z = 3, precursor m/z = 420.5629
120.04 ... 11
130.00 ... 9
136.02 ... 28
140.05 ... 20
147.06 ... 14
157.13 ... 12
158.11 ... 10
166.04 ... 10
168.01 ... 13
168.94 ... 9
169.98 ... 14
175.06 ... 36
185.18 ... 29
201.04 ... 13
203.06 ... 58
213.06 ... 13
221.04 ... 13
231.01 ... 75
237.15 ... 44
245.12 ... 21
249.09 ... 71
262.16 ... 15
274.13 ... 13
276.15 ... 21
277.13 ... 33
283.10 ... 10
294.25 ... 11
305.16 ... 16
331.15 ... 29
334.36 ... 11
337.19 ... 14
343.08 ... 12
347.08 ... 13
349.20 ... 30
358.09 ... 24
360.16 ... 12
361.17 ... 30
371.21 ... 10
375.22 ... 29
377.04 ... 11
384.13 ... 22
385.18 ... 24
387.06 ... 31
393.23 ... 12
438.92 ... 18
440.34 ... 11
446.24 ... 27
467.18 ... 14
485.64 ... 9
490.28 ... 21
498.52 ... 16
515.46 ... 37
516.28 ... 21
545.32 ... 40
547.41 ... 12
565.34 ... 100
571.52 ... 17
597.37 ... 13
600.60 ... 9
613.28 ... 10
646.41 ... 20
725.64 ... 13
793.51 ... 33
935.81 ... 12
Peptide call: TEVHFTVDALK (confidence 99%)
Molecular formula: C57H90N14O18
Calculated monoisotopic mass: 1258.6558 Da
Mass error: +8.8 ppm
Intensity explained: 30%
Bond coverage: 8 of 10
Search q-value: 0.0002
Neutral mass: 1258.667 Da
Order taken from the database: V3-H4, A9-L10
Assigned peaks: 231.01 = b_2 | 203.06 = a_2 | 545.32 = y_5 | 515.46 = y_9++ | 793.51 = y_7 | 387.06 = y_10+++ | 331.15 = y_3 | 446.24 = y_4 | 358.09 = b_6++ | 646.41 = y_6 | 467.18 = b_4 | 147.06 = y_1 | 213.06 = b_2-H2O | 120.04 = imm. F

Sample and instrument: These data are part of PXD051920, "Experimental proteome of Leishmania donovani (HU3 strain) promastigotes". Source organism: Leishmania donovani. Deep proteome profiling of Leishmania donovani HU3 promastigotes used for proteogenomic re-annotation of the genome, including new protein-coding genes, N-terminal extensions and post-translational modifications. A single cultured sample was digested by different procedures (S-Trap or in-gel, trypsin or chymotrypsin) and analysed by LC-MS/MS; there are no experimental groups. Conditions of this sample: strain: HU3; material: promastigote cells; time: mid-logarithmic growth phase; medium: RPMI with 10% fetal bovine serum and hemin. Proteolysis was carried out with trypsin. The instrument in this experiment was LTQ Orbitrap Velos. Fragment tolerance: 0.5 m/z.